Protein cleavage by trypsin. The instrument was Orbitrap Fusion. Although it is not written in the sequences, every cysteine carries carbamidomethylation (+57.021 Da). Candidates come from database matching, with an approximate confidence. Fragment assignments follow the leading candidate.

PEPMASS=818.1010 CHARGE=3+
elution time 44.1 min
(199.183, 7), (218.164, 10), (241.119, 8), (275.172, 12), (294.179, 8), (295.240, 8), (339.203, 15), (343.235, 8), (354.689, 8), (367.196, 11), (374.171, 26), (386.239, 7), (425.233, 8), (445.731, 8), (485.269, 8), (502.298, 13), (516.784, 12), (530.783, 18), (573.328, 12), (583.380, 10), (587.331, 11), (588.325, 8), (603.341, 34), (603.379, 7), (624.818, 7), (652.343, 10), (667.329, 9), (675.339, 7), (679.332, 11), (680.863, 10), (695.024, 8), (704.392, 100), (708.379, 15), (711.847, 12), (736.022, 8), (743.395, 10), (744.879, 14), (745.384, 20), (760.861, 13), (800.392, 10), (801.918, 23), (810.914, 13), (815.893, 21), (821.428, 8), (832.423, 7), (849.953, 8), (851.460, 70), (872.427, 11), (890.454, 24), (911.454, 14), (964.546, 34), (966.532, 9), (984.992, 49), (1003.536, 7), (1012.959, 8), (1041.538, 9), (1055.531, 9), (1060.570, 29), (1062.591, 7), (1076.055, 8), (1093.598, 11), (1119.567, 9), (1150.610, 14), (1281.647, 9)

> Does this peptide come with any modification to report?
No modification to report.

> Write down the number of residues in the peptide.
Residue count: 23.

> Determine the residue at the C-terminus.
K = lysine.

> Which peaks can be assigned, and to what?
275.172  y3
343.235  b3
445.731  b8 2+
485.269  y5-NH3
502.298  y5
530.783  b10 2+
587.331  b11 2+
603.341  y6
704.392  y7
743.395  b7
744.879  b14 2+
745.384  b14 2+ M+1
851.460  y8
890.454  b8
964.546  y9
1003.536  b9
1055.531  y20 2+
1060.570  b10
1093.598  y10
1150.610  y11

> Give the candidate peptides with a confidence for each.
KLTDLGDFIGIEGELFTTQVGAK (confident, 99%)

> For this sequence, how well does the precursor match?
m/z calculated: 818.1038. Resulting error: -3.5 ppm.

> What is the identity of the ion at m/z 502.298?
The identity of the m/z 502.298 peak is y5: the last 5 residues (QVGAK), charge 1+.